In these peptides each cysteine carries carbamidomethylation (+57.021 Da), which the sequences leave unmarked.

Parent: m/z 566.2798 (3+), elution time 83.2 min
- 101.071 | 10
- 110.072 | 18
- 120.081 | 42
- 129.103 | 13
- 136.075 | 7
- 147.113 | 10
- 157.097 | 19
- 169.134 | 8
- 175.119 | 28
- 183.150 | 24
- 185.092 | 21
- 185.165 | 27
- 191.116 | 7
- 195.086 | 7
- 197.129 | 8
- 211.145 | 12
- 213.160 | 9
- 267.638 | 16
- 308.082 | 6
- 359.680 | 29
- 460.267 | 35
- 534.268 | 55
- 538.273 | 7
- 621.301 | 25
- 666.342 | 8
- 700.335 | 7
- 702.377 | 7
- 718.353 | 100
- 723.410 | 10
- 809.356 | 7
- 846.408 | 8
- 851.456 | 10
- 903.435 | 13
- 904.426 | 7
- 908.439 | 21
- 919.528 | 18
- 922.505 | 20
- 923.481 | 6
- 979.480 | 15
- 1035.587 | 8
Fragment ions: 718.353 is y6, 534.268 is y4, 120.081 is immonium F, 359.680 is y6^2+, 175.119 is y1, 185.165 is a2, 621.301 is y5, 908.439 is b9, 185.092 is int. PS, 157.097 is int. PS-28, 110.072 is immonium H, 267.638 is y4^2+, 979.480 is b10, 903.435 is y9, 101.071 is immonium Q, 213.160 is b2, 846.408 is y8, 666.342 is b6, 195.086 is int. GH
Leading candidate: VLGHMQQGGAPSPFDR (very high, 99%)
Formula: C73H113N23O22S
Monoisotopic mass: 1695.8151 Da
Matched intensity: 66%
Measured neutral mass: 1695.818 Da

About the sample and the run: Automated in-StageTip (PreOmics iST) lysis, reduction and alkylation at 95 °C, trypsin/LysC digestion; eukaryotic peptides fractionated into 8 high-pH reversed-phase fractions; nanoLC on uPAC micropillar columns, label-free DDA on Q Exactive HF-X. Experimental condition: organism: Gallus gallus; fraction: high-pH fraction 7. The proteins had been digested by trypsin. Fragmentation was done with HCD.